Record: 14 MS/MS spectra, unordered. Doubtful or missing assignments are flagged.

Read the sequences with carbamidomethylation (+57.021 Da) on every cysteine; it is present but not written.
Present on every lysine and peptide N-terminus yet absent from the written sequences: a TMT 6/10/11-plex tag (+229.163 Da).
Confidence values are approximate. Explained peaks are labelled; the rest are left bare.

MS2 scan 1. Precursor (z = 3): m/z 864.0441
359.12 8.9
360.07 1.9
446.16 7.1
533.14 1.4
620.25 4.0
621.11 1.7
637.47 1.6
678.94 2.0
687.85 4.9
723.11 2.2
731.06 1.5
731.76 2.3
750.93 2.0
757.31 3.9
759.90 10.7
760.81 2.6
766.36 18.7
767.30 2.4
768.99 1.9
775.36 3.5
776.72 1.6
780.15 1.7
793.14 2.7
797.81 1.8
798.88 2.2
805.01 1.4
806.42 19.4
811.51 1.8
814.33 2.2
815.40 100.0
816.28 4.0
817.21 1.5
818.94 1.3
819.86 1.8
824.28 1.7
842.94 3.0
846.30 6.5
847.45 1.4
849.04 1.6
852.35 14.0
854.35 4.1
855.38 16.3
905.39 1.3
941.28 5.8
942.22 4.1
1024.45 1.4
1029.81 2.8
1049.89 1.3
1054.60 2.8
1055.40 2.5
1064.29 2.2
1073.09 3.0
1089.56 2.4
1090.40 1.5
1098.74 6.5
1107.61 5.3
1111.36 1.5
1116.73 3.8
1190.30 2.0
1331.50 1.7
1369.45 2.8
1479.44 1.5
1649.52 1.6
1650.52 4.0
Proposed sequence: unidentified

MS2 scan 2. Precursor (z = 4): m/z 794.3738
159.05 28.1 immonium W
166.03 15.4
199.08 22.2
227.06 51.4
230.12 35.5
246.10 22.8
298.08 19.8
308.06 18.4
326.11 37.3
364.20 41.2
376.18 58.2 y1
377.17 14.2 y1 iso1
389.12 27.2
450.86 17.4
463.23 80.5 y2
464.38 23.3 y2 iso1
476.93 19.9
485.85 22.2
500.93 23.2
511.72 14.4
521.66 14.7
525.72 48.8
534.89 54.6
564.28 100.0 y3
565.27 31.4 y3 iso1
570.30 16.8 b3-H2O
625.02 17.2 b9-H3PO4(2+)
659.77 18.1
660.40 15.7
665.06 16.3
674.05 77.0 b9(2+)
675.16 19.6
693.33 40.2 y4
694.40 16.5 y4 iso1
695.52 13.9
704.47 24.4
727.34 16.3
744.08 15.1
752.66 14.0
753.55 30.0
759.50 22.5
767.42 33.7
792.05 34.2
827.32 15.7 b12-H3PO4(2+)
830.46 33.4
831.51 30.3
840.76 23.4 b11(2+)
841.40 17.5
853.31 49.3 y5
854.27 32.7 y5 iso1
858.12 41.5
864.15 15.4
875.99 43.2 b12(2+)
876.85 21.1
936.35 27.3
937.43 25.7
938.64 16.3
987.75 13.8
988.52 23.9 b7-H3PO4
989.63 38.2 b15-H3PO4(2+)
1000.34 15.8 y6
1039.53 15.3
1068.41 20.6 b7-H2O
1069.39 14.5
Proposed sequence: RDSFIGT(ph)PYWM(ox)APEVVM(ox)CETSK (likely); RDS(ph)FIGTPYWM(ox)APEVVM(ox)CETSK (long shot)
Protein match: STE20-like serine/threonine-protein kinase (SLK, Q9H2G2); Position in protein: 187-208; Organism: Homo sapiens

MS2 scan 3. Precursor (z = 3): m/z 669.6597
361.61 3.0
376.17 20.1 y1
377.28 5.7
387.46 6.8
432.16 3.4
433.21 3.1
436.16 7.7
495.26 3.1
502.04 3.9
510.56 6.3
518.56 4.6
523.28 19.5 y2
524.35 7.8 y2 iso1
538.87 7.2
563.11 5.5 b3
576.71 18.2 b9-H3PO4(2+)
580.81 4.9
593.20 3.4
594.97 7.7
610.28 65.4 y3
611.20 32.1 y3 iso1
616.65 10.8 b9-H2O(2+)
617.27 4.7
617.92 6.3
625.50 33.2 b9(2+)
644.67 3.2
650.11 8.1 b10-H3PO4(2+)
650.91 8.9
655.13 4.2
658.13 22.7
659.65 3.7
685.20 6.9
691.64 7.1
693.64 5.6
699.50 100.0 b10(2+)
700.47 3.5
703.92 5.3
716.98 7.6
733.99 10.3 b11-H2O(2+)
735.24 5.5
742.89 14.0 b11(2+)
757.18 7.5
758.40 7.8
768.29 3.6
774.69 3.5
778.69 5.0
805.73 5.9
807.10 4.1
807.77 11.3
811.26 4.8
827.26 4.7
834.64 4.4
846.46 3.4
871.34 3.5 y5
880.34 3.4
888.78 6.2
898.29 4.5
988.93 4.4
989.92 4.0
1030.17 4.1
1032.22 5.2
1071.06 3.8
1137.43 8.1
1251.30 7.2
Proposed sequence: FGES(ph)TTGFNFSFK (toss-up); FGEST(ph)TGFNFSFK (long shot); FGESTT(ph)GFNFSFK (long shot)
Protein match: E3 SUMO-protein ligase RanBP2 (RANBP2, P49792); Position in protein: 2260-2272; Organism: Homo sapiens

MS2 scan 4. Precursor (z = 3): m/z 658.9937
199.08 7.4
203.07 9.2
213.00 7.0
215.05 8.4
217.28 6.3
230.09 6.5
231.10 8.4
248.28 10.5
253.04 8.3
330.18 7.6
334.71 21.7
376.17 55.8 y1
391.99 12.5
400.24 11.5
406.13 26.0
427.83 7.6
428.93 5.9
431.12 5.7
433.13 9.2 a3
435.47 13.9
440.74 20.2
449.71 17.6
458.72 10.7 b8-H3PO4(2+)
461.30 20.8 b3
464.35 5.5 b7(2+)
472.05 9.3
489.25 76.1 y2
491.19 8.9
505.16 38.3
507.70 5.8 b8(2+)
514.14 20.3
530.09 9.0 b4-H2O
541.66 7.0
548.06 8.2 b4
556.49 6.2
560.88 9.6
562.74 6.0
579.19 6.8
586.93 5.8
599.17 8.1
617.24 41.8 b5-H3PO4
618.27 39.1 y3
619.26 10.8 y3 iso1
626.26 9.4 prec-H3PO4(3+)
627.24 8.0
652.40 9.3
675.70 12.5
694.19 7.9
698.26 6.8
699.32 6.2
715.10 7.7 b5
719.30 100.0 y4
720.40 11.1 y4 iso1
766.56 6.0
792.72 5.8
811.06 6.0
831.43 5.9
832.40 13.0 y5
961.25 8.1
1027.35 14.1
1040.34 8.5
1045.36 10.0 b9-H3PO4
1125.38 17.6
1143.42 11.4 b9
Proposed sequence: SGSSS(ph)PDSEITELK (likely); SGSS(ph)SPDSEITELK (long shot)
Protein match: CTP synthase 1 (CTPS1, P17812); Position in protein: 571-584; Organism: Homo sapiens

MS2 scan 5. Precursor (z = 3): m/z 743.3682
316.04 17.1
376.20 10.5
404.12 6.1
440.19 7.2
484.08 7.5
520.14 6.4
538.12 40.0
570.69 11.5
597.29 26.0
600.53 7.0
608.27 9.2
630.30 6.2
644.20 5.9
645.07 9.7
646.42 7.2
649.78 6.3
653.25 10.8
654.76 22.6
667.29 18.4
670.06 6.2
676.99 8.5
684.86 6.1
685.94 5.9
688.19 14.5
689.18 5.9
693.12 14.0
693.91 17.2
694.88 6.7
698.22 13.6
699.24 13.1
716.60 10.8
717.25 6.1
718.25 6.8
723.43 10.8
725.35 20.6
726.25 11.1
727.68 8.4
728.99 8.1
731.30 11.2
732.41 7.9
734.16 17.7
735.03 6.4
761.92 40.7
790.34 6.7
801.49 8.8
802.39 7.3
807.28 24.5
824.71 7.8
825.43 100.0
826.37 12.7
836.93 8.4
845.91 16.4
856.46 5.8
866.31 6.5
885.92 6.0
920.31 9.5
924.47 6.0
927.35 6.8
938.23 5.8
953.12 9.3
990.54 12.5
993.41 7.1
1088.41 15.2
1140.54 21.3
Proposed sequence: no reliable match

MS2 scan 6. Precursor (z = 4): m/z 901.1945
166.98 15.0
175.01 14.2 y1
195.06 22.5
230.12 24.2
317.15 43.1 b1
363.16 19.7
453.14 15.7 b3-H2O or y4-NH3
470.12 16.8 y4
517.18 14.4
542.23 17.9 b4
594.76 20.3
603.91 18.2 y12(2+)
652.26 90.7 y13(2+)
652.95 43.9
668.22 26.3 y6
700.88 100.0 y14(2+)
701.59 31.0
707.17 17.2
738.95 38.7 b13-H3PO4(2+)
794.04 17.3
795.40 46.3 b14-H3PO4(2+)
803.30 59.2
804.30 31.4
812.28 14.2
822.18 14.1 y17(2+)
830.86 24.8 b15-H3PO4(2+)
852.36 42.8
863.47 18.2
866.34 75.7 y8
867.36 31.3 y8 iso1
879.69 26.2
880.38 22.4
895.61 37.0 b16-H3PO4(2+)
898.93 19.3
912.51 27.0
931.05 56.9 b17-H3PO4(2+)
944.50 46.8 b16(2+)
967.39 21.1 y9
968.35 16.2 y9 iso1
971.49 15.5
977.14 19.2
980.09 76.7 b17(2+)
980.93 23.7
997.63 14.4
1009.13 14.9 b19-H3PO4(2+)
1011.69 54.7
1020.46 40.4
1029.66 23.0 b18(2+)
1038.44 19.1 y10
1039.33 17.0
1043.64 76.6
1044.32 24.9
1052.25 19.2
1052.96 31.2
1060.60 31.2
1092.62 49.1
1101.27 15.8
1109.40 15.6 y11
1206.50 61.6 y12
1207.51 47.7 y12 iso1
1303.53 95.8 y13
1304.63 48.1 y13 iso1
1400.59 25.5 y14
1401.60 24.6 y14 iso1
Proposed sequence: SPGAFDM(ox)S(ph)GVRGSLAEAVGSPPPAATPTPTPPTR (toss-up); SPGAFDM(ox)SGVRGS(ph)LAEAVGSPPPAATPTPTPPTR (toss-up)
Protein match: Epsin-1 (EPN1, Q9Y6I3); Position in protein: 435-468; Organism: Homo sapiens

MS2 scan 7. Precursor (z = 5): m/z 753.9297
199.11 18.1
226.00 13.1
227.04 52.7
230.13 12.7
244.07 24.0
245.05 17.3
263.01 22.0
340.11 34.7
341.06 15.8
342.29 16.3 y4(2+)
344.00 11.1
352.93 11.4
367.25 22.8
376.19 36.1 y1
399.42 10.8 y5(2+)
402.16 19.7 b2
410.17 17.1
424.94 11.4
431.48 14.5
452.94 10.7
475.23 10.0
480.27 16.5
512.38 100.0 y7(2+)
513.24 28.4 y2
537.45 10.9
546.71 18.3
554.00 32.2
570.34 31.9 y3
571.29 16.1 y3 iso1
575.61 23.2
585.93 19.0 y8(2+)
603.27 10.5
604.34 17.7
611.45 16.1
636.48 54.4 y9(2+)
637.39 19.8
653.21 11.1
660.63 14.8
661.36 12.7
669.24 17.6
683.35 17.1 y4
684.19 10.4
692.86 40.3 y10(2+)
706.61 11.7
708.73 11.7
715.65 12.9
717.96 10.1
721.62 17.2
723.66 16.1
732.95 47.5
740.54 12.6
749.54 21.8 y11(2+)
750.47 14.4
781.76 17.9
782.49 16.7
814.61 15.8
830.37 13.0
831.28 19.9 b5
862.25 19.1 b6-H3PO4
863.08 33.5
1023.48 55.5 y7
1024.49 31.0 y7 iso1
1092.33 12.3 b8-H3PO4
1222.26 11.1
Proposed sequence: GDM(ox)S(ph)DEDDENEFFDAPEIITM(ox)PENLGHK (near certain)
Backbone bonds with an ion: 12 of 27; Protein match: Oxysterol-binding protein 1 (OSBP, P22059); Position in protein: 348-375; Organism: Homo sapiens

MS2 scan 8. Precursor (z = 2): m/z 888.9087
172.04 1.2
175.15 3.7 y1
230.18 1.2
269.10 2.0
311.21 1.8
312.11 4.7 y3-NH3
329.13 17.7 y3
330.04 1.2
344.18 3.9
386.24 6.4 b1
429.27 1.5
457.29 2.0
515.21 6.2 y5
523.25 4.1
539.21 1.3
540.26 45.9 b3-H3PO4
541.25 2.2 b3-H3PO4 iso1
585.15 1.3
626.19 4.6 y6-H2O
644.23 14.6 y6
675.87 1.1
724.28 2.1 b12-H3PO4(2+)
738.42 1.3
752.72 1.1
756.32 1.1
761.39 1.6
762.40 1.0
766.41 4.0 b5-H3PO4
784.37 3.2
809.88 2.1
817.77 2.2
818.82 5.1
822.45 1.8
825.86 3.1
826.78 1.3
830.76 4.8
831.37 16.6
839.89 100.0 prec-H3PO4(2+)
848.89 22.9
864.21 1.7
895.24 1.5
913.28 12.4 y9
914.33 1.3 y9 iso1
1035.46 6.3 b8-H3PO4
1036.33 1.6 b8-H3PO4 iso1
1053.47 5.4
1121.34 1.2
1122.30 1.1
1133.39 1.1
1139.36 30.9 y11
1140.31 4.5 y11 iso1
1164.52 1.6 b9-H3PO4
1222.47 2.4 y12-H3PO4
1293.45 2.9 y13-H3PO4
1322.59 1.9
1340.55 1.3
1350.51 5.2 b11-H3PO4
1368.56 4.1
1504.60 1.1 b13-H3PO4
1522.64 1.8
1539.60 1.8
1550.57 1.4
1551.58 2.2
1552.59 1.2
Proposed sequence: RAT(ph)PEPGDEGEPGR (near certain)
Backbone bonds with an ion: 7 of 13

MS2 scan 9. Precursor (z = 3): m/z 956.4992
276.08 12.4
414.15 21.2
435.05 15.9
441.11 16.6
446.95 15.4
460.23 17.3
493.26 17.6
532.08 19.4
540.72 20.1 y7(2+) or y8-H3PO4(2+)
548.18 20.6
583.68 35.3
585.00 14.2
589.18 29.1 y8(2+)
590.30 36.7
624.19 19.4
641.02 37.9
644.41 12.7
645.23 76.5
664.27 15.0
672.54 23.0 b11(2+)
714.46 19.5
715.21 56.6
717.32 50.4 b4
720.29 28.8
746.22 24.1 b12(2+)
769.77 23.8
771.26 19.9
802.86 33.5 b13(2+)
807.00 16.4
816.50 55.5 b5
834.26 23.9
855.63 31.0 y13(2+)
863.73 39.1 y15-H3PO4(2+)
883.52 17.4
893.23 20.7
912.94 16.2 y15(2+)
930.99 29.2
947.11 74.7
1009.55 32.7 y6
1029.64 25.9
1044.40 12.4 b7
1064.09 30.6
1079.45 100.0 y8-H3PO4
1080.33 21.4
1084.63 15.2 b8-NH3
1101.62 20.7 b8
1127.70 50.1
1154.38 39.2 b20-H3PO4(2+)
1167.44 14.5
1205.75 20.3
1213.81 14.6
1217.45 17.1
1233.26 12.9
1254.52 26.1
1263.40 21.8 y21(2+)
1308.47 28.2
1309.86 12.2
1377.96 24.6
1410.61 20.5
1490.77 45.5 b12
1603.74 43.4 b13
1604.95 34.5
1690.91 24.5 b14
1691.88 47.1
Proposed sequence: INFLVNNGGGQFLSPAEHIS(ph)SK (toss-up); INFLVNNGGGQFLSPAEHISS(ph)K (toss-up)
Protein match: Peroxisomal trans-2-enoyl-CoA reductase (PECR, Q9BY49); Position in protein: 101-122; Organism: Homo sapiens

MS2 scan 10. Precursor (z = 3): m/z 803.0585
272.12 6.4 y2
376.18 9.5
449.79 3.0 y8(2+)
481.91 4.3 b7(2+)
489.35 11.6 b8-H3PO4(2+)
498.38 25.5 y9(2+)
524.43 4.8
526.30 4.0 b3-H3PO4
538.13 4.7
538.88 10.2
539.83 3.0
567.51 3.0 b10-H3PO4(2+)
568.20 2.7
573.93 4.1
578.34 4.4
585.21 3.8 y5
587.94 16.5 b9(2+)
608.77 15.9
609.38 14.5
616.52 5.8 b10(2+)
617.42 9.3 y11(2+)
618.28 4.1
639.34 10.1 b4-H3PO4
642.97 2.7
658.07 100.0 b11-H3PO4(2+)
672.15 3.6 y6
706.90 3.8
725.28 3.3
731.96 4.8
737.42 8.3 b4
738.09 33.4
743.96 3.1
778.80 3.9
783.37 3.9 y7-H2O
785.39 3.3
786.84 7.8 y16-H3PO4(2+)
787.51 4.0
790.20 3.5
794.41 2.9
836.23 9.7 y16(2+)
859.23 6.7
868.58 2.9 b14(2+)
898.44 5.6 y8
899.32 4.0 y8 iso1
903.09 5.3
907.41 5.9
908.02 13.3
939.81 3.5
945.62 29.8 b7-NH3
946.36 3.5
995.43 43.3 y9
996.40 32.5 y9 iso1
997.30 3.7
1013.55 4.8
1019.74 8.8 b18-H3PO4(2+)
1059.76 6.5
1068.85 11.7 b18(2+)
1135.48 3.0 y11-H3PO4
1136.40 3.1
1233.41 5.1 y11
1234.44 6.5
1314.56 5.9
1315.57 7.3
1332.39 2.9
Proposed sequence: RAS(ph)LPAGLVGT(ph)PPESPSEPR (near certain)
Backbone bonds with an ion: 9 of 19; Protein match: Paralemmin-3 (PALM3, A6NDB9); Position in protein: 141-160; Organism: Homo sapiens

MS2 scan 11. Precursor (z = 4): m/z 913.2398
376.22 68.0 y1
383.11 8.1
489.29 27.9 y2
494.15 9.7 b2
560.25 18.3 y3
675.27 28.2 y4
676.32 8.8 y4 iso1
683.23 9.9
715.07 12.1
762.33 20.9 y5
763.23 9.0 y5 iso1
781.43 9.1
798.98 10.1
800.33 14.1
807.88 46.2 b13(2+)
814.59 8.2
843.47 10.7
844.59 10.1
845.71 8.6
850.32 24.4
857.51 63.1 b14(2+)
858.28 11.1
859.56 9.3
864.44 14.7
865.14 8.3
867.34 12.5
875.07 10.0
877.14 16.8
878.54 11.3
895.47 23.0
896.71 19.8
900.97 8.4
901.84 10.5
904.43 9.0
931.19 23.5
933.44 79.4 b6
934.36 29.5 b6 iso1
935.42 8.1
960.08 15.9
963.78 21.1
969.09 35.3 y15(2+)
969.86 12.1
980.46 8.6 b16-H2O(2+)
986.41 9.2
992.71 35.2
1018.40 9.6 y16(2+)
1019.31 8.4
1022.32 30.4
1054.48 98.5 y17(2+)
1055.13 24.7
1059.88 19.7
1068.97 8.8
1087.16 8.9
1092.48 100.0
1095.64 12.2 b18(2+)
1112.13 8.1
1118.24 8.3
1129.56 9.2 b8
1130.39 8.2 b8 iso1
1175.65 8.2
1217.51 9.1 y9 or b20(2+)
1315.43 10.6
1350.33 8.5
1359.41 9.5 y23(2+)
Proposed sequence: YTPQTLPVGELDAVS(ph)PIVNETLQLSDALK (toss-up); YTPQTLPVGELDAVSPIVNET(ph)LQLSDALK (toss-up)
Protein match: Histone-lysine N-methyltransferase SETD1B (SETD1B, Q9UPS6); Position in protein: 197-225; Organism: Homo sapiens

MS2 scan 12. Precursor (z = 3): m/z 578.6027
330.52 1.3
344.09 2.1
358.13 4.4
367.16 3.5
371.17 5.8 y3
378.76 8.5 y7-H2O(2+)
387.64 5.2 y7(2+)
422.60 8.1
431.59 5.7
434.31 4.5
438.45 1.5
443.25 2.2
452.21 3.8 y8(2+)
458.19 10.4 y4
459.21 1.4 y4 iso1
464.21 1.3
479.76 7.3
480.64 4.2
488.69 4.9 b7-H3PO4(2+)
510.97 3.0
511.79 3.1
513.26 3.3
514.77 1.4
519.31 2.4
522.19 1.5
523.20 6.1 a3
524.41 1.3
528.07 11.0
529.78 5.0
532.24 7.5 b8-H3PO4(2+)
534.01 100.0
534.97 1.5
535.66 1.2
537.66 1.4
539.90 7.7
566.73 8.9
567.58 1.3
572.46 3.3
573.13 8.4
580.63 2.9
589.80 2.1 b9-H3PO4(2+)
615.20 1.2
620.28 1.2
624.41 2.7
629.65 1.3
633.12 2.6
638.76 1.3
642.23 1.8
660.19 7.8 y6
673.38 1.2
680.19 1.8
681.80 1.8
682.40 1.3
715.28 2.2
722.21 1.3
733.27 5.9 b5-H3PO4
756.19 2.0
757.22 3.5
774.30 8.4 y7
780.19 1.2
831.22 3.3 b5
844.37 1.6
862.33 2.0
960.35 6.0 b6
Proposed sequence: FSSS(ph)IENSDSPVR (toss-up); FSS(ph)SIENSDSPVR (toss-up); FS(ph)SSIENSDSPVR (long shot)
Protein match: Supervillin (SVIL, O95425); Position in protein: 911-923; Organism: Homo sapiens

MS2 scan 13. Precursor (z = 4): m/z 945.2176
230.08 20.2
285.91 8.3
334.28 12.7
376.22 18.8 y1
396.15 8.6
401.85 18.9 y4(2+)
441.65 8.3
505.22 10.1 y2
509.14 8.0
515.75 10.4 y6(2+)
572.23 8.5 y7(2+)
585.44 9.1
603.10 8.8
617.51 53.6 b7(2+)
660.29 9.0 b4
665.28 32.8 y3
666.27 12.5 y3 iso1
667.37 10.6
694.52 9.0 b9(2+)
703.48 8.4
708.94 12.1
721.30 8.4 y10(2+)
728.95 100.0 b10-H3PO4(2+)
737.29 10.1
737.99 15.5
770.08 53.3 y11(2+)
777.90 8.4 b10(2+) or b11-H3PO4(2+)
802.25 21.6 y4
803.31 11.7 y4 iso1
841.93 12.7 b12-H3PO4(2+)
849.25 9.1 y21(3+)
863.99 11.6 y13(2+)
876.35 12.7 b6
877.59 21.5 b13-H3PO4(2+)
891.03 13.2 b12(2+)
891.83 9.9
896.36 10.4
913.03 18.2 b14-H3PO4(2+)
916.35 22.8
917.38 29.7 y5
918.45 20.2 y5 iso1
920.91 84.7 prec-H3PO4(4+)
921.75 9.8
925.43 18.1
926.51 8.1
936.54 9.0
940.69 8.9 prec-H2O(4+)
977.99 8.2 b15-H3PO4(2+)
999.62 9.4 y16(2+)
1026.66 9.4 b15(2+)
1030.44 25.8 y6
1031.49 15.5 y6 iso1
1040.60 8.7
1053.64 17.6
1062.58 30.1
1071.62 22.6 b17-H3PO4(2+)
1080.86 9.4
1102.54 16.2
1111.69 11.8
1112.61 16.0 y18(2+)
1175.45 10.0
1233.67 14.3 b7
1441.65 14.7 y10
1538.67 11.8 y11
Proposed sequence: STLESEKPGS(ph)PEAAETSPPSNIIDHCEK (near certain)
Backbone bonds with an ion: 16 of 27; Protein match: Remodeling and spacing factor 1 (RSF1, Q96T23); Position in protein: 613-640; Organism: Homo sapiens

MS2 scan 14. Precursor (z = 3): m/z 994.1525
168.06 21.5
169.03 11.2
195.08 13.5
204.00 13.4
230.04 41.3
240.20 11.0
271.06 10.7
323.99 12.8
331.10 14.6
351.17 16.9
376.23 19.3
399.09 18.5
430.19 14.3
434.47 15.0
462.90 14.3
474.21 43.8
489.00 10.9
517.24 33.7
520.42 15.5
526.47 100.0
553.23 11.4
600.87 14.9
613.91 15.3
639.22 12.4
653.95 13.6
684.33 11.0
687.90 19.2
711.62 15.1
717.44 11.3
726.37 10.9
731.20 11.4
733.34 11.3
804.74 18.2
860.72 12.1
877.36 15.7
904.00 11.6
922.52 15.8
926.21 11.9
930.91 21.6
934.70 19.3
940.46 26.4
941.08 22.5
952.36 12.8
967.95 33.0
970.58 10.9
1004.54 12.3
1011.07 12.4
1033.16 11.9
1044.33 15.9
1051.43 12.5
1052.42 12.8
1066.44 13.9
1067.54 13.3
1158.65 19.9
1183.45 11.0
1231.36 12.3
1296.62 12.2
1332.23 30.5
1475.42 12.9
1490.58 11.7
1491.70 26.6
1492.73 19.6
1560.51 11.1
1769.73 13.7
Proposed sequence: not identified

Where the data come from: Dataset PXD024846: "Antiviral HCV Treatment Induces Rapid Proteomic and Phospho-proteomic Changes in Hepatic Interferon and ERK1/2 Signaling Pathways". Material from Homo sapiens was analysed. These spectra were measured on Orbitrap Fusion. Fragment tolerance: 0.5 m/z.